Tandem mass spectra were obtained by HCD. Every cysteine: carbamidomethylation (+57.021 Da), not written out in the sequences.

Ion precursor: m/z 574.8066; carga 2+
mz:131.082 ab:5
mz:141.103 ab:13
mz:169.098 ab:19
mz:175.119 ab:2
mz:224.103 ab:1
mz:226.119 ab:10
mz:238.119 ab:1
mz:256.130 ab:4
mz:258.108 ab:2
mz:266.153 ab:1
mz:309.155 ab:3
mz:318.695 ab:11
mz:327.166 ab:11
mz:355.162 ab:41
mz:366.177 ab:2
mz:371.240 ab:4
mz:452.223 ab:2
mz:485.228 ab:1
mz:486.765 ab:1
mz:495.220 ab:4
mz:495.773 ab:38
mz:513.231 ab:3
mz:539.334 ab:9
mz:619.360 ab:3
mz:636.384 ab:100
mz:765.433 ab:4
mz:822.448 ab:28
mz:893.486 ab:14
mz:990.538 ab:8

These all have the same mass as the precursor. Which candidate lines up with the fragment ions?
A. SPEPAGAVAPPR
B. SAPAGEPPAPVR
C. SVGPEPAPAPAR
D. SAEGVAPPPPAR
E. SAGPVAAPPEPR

Final answer: B, SAPAGEPPAPVR. The b and y ions that match come to 2 for A, 13 for B, 1 for C, 3 for D and 3 for E.

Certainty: confident
Assigned peaks: 636.384 is y6 | 355.162 is internal PAGE | 495.773 is y10++ | 822.448 is y8 | 169.098 is internal AP | 893.486 is y9 | 141.103 is internal AP-CO | 318.695 is y6++ | 327.166 is b4 | 226.119 is internal PAG | 539.334 is y5 | 990.538 is y10 | 131.082 is a2 | 495.220 is b6-H2O | 765.433 is y7 | 371.240 is y3 | 256.130 is b3 | 309.155 is b4-H2O | 513.231 is b6 | 619.360 is y6-NH3 | 258.108 is internal AGE | 366.177 is b5-H2O | 175.119 is y1 | 266.153 is internal PPA | 238.119 is b3-H2O | 486.765 is y10-H2O++